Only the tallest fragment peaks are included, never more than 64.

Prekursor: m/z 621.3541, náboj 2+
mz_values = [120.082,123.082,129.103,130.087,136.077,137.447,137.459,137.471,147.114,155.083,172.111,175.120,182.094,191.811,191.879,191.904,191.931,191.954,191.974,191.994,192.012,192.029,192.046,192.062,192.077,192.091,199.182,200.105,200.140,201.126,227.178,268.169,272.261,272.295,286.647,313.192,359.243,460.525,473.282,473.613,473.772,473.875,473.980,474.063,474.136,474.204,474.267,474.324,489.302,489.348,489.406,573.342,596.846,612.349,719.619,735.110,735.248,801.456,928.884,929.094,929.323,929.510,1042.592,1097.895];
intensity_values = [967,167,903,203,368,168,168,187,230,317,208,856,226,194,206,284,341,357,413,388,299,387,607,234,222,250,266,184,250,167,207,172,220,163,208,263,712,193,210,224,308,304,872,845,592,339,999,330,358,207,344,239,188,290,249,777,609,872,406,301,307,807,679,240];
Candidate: QALQDLVDLAR, secure
Formula: C53H92N16O18
Matched intensity: 26%
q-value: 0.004
Protein's organism: Homo sapiens
Peptide ends: one end was not made by the enzyme
Order not fixed by the main ion series: Q1-A2, D5-L6, L9-A10
Peak annotations: [(474.27, "y4"), (801.46, "y7"), (175.12, "y1"), (929.51, "y8"), (359.24, "y3"), (1042.59, "y9"), (612.35, "precursor-H2O^2+"), (313.19, "b3"), (573.34, "y5"), (182.09, "b2-H2O"), (172.11, "a2"), (200.11, "b2")]

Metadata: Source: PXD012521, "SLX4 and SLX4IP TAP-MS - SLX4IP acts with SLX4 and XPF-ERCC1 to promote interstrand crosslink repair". The sample was taken from Homo sapiens. Conditions of this sample: strain: HEK293T; material: cells; treatment: mitomycin C; dose: 100 ng/ml; time: 24 h; extract: tandem affinity purification (streptavidin and S-protein beads). Peptides were produced with trypsin as the protease. Mass spectrometer Q Exactive, fragmentation HCD.